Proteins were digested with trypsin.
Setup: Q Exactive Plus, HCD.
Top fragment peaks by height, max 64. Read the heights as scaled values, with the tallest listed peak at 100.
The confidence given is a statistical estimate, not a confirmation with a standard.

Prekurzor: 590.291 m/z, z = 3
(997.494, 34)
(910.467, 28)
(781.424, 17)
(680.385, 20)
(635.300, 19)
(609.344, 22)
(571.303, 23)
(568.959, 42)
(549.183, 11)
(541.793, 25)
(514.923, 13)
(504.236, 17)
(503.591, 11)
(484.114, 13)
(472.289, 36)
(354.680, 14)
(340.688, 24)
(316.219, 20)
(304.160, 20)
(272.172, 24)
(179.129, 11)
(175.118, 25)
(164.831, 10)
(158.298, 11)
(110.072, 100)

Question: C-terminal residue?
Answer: It is arginine (R).

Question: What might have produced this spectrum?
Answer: (+229.16)-NM(+15.99)GSHSETAHTVPR
How sure: 99%

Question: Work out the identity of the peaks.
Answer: 175.118 [y1], 272.172 [y2], 472.289 [y4], 609.344 [y5], 680.385 [y6], 781.424 [y7], 910.467 [y8], 997.494 [y9], 635.300 [b4], 571.303 [b4-CH4SO], 316.219 [a1], 568.959 [precursor-CH4SO 3+], 110.072 [H immonium]

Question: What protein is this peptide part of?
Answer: Cytoskeleton associated protein 5 (CKAP5, A0A3Q2U985), residues 1505 to 1518.